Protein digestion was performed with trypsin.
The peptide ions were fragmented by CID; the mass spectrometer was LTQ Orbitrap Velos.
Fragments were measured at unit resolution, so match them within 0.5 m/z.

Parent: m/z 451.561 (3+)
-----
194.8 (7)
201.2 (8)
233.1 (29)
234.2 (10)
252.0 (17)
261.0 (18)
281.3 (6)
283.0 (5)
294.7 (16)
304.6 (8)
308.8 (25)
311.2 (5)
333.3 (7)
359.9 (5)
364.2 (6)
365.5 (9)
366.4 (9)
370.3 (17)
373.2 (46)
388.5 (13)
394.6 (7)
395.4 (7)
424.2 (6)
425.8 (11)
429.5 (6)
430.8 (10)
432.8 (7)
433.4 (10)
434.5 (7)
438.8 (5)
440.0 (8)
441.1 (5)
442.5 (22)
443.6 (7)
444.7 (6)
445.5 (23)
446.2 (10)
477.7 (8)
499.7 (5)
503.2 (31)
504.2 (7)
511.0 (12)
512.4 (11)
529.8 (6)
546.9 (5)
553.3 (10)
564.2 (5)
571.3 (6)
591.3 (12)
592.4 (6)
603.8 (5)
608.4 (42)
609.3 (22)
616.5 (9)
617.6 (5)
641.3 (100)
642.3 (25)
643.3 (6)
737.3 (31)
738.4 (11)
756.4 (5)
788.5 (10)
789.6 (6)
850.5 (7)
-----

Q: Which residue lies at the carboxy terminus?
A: Lysine (K).

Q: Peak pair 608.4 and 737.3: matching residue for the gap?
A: Peak-to-peak difference 128.9; matches glutamate (E), residue mass 129.0.

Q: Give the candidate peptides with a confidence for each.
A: {"HLHDLEFQWK": "99%"}

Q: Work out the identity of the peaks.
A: {"233.1": "b2-H2O+", "252.0": "b4++", "308.8": "b5++", "333.3": "y2+", "373.2": "b6++", "425.8": "y6++", "503.2": "b4+", "504.2": "b4+ isotope", "511.0": "b8++", "591.3": "y4-NH3+", "592.4": "y4-NH3+ isotope", "603.8": "b9++", "608.4": "y4+", "609.3": "y4+ isotope", "616.5": "b5+", "737.3": "y5+", "738.4": "y5+ isotope", "850.5": "y6+"}